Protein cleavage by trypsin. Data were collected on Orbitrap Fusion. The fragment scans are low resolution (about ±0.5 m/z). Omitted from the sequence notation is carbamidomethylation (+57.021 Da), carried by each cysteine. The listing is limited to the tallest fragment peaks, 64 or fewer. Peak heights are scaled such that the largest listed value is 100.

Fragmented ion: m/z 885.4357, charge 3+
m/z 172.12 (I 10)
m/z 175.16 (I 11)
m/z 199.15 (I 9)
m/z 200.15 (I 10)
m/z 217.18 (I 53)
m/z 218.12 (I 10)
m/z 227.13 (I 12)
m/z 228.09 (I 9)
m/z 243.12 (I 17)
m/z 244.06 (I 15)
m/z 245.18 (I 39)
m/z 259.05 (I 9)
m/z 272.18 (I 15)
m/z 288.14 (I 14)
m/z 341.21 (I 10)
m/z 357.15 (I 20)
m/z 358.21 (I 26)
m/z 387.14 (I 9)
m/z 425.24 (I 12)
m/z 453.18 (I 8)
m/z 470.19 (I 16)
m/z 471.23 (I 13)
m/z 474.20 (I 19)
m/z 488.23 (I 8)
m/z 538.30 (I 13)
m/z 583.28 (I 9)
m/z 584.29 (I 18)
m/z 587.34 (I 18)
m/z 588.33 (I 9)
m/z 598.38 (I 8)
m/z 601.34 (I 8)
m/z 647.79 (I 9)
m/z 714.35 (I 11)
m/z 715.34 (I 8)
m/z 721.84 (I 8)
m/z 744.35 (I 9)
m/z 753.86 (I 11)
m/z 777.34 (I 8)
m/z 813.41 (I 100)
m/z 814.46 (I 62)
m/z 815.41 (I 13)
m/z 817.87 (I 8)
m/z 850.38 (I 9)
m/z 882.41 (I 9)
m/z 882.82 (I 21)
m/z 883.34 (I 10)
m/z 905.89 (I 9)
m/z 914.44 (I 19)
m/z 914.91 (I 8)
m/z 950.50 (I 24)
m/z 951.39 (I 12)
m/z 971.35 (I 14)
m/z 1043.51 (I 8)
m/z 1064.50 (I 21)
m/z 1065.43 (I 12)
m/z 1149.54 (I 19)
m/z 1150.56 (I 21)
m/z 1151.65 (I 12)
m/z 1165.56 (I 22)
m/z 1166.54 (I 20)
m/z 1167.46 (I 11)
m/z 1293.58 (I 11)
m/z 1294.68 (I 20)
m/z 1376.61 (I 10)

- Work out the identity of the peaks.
  - y1, 175.16
- y2, 288.14
- y3, 474.20
- y4, 587.34
- y6, 813.41
- y7, 950.50
- y8, 1064.50
- y9, 1165.56
- y11, 1293.58
- y14++, 850.38
- y15++, 914.44
- y19++, 1149.54
- b2, 245.18
- b3, 358.21
- b5, 601.34
- b6, 714.35
- y13-NH3++, 777.34
- b2-H2O, 227.13
- a2, 217.18
- b5-H2O or y9++, 583.28
- y11++ or y16+++, 647.79
- y4 iso1, 588.33
- y6 iso1, 814.46
- y7 iso1, 951.39
- y8 iso1, 1065.43
- y9 iso1, 1166.54

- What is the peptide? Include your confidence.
  MLLENLIEEEM[Oxidation]GATNHPELWLR
Confidence: confident, 99%

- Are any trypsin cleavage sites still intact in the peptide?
  Zero.

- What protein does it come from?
  TENA/THI-4 protein (Tery_0845, Q117R9), residues 78 to 99.